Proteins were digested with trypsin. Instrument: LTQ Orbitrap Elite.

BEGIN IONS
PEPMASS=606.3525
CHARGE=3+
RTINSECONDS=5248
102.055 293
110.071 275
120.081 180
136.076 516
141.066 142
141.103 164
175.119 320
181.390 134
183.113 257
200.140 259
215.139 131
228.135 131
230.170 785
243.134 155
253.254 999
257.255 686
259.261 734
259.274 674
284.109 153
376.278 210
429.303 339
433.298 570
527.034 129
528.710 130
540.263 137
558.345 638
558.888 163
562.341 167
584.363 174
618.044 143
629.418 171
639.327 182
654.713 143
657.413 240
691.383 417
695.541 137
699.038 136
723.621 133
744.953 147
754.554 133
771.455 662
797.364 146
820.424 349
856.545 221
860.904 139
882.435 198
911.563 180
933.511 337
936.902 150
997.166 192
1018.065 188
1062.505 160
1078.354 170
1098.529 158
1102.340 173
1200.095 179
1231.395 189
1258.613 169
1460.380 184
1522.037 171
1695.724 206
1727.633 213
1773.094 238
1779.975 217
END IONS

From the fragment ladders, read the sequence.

Precursor at m/z 606.3525 and 3+, hence neutral mass 1816.036 Da.

y ions, from the C-terminus, starting at water plus a proton (19.018):
y1 376.278: +357.260 = K(+229.16)
y2 433.298: +57.020 = G
y3 562.341: +129.043 = E
y4 691.383: +129.042 = E
y5 820.424: +129.041 = E
y6 933.511: +113.087 = L/I
From the last y ion to the intact peptide (MH+): 883.53 = residues left unassigned

Starting from a proton (1.007), the b series reads from the N-terminus:
b2 429.303: +428.296 = a gap (could be A + K(+229.16), in either order)
b3 558.345: +129.042 = E
b4 657.413: +99.068 = V
b5 771.455: +114.042 = N

Across the two ladders, b 771.455 to the complement of y 933.511: 113.08 = L/I

Partial sequence: [428.296 Da]EVNLLEEEGK(tmt). L is written for L/I.

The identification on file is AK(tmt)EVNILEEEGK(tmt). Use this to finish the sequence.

The gap of 428.296 is AK(tmt), calculated 428.295.
Total: 1816.035 Da calculated, 1816.036 Da from the precursor.

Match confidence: 99%
Peak labels:
230.17 cleaved tag
771.46 b5
558.35 b3
433.30 y2
691.38 y4
820.42 y5
429.30 b2
933.51 y6
102.06 imm. E
657.41 b4
376.28 y1
629.42 a4
562.34 y3